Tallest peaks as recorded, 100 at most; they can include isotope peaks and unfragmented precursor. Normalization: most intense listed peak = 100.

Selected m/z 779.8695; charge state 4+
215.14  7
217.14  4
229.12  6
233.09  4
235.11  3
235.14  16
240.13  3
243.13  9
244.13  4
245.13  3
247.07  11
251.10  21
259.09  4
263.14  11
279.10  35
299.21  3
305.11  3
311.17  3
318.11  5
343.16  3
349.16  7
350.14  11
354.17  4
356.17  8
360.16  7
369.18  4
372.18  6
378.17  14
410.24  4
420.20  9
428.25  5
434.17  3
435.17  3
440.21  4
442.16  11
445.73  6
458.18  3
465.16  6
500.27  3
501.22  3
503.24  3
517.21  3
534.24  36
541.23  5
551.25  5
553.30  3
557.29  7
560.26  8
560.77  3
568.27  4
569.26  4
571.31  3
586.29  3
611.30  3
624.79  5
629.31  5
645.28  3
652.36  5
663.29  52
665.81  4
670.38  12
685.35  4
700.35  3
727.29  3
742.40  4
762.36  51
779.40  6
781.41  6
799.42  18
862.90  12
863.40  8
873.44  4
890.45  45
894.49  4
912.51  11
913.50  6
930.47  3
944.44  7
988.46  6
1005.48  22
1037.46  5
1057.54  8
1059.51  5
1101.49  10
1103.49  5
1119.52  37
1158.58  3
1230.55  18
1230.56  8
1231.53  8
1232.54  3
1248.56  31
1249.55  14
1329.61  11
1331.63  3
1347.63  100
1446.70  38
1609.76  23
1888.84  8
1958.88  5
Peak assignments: int EI-CO at 215.14 | int LM-CO at 217.14 | int VE at 229.12 | int AY at 235.11 | int YV-CO at 235.14 | int EI at 243.13 | int LM at 245.13 | int MD at 247.07 | int YD-CO at 251.10 | int EE at 259.09 | int YV at 263.14 | int YD at 279.10 | b3 at 299.21 | int MDA at 318.11 | int VEN at 343.16 | y3 at 349.16 | int DAY at 350.14 | int EEI-H2O at 354.17 | int LMD at 360.16 | int EEI at 372.18 | int DYV at 378.17 | b4-H2O at 410.24 | y4 at 420.20 | b4 at 428.25 | int YDY at 442.16 | y8²⁺ at 445.73 | int VEND at 458.18 | int DAYD at 465.16 | int KEEI at 500.27 | int EEIE at 501.22 | y9²⁺ at 503.24 | y5-NH3 at 517.21 | y5 at 534.24 | int YDYV at 541.23 | b5 at 557.29 | y10²⁺ at 560.26 | y11²⁺ at 624.79 | y6-H2O at 645.28 | b6-H2O at 652.36 | y6 at 663.29 | y12-NH3²⁺ at 665.81 | b6 at 670.38 | y7 at 762.36 | b7 at 799.42 | y15²⁺ at 862.90 | y8 at 890.45 | b8-H2O at 894.49 | b8 at 912.51 | y16²⁺ at 944.44 | y9 at 1005.48 | y18²⁺ at 1037.46 | y10 at 1119.52 | b10 at 1158.58 | y11-H2O at 1230.55 | y11-NH3 at 1231.53 | y11 at 1248.56 | y12-H2O at 1329.61 | y12 at 1347.63 | y13 at 1446.70 | y14 at 1609.76 | y17 at 1958.88
Best hit: VAKEEIELMDAYDYVVENDKVENACAR, near certain, 99%
Chemical formula: C133H210N34O48S2; Monoisotopic mass: 3115.4478 Da; Precursor error: +0.3 ppm; Intensity explained: 81%; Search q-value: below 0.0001; Protein match: Guanylate kinase (gmk, A0A0B6ANN0); Protein's organism: Priestia megaterium; Observed mass: 3115.449 Da; Order not shown by the fragments: V1-K3, C25-R27

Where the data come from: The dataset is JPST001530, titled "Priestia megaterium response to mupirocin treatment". The sample was obtained from Priestia megaterium NBRC 15308 = ATCC 14581. Recorded for this sample: strain: NBRC 15308 (ATCC 14581). The proteins had been digested by trypsin. Source instrument: Q Exactive.